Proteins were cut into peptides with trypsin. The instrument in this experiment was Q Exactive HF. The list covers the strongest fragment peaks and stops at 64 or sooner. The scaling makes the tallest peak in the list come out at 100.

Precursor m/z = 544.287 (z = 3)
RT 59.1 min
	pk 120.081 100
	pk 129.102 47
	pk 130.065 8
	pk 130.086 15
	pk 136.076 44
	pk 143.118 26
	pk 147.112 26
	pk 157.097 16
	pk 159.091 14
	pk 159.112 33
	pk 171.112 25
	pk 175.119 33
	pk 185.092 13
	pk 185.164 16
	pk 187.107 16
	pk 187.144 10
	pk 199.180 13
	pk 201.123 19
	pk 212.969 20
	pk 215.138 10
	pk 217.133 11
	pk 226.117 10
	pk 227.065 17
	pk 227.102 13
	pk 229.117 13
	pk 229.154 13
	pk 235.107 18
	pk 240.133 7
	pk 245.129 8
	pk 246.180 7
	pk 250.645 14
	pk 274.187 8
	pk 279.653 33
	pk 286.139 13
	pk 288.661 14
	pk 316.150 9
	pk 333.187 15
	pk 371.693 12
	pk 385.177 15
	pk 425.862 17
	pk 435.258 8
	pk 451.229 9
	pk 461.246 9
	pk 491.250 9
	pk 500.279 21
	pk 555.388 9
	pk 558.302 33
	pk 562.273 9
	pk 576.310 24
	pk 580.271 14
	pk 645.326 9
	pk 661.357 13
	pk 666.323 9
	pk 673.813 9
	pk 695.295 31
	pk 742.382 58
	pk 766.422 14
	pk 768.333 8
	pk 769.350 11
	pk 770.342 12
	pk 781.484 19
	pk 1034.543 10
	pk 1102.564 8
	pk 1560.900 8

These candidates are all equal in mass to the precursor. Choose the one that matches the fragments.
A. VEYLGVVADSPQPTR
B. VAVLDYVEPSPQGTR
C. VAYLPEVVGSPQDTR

B

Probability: 0.99
Explained peaks: {"742.382": "y7", "136.076": "imm Y", "558.302": "y5", "279.653": "y5²⁺", "175.119": "y1", "143.118": "a2", "171.112": "b2", "333.187": "y3", "661.357": "b6", "371.693": "y7²⁺", "461.246": "y4", "645.326": "y6", "491.250": "int. VLDY"}